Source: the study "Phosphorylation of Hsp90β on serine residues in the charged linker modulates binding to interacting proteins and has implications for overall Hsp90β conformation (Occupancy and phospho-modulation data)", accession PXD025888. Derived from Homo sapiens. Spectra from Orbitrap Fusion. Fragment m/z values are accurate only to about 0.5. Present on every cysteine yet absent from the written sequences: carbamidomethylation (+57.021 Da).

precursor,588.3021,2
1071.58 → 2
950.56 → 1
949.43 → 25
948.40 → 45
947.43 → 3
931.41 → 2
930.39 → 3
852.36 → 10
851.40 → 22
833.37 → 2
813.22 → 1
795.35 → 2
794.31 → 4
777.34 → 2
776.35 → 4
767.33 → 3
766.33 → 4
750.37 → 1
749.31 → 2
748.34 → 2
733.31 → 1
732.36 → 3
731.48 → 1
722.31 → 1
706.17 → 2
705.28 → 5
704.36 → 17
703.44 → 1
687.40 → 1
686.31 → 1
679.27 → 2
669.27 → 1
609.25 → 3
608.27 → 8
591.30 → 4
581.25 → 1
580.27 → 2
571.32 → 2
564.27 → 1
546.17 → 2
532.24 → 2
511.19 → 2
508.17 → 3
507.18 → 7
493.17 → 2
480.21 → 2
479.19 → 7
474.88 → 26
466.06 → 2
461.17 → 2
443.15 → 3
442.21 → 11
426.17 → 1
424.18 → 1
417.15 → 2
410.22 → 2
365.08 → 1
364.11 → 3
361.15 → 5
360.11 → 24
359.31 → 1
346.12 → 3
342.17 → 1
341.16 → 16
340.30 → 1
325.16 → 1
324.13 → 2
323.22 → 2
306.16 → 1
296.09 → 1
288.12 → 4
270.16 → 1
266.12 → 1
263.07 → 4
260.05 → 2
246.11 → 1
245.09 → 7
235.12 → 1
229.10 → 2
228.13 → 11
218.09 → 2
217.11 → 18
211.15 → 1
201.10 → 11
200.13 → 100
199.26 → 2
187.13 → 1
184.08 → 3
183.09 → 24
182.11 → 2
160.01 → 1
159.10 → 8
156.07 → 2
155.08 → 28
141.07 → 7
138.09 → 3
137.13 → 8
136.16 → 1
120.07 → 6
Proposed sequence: NLPFDFTWK(+8.01)
Estimated probability: 99%
Modified residues: a heavy SILAC label on K9; Molecular formula: C52[13C]6H78N10[15N]2O14; Share of listed intensity explained: 58%; Protein: Heterogeneous nuclear ribonucleoprotein M (HNRNPM, P52272); Residues: 659-667; Organism: Homo sapiens; Neutral mass: 1174.590 Da; Order not shown by the fragments: N1-L2, D5-F6
Ion assignments:
- 120.07: immonium F
- 137.13: y1-H2O
- 155.08: y1
- 159.10: immonium W
- 200.13: a2
- 228.13: b2
- 341.16: y2
- 442.21: y3
- 443.15: y3 iso1
- 474.88: y7 2+
- 571.32: y4-H2O
- 704.36: y5
- 705.28: y5 iso1
- 851.40: y6
- 852.36: y6 iso1
- 930.39: y7-H2O
- 948.40: y7
- 949.43: y7 iso1